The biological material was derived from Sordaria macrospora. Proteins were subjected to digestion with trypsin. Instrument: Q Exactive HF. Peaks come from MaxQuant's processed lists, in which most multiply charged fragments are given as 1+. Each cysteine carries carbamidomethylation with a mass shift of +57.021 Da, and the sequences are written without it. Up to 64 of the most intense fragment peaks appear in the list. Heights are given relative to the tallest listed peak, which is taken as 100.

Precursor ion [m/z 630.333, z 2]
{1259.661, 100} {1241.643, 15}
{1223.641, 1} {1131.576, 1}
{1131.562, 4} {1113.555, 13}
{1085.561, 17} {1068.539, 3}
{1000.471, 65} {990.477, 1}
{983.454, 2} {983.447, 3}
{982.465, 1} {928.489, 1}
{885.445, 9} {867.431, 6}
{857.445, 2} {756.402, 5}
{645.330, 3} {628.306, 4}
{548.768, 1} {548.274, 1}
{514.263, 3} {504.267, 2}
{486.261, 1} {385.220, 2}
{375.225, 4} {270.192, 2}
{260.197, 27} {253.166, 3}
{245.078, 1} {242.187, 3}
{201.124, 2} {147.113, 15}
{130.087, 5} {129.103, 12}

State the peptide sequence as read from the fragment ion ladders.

The precursor at m/z 630.333 with charge 2+ has a neutral mass of 1258.651 Da.

From a start of water plus a proton (19.018), the y ions read from the C-terminal end:
y1 147.113: +128.095 = K
y2 260.197: +113.084 = L/I
y3 375.225: +115.028 = D
y4 504.267: +129.042 = E
y? 990.477: +486.210 = a gap, left open
Last y ion to MH+: 269.18 = a gap that fits L/I + R (order open)

Beginning at a proton (1.007), read the b ions from the N-terminus:
b2 270.192: +269.185 = a gap that fits L/I + R (order open)
b3 385.220: +115.028 = D
b4 514.263: +129.043 = E
b5 628.306: +114.043 = N
b6 756.402: +128.096 = K
b7 885.445: +129.043 = E
b8 1000.471: +115.026 = D
b9 1113.555: +113.084 = L/I
From: last b ion; to: whole peptide (MH+ - H2O); difference: 128.09 = K

From these steps alone: [269.185]DENKEDLK. I and L are not distinguished.

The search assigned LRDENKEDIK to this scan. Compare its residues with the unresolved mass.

LR accounts for the 269.185 gap (calc. 269.185).
The whole peptide comes to 1258.652 Da, against 1258.651 measured.

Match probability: 99%
Peak annotations:
- y1-H2O, 129.103
- y1-NH3, 130.087
- y1, 147.113
- y2-H2O, 242.187
- internal DE, 245.078
- b2-NH3, 253.166
- y2, 260.197
- b2, 270.192
- y3, 375.225
- b3, 385.220
- y4-H2O, 486.261
- y4, 504.267
- b4, 514.263
- b9-H2O^2, 548.274
- b9-NH3^2, 548.768
- b5, 628.306
- b6, 756.402
- y7-H2O, 857.445
- b7-H2O, 867.431
- b7, 885.445
- b8-H2O, 982.465
- b8-NH3, 983.447
- y8, 990.477
- b8, 1000.471
- a9, 1085.561
- b9, 1113.555
- parent, 1259.661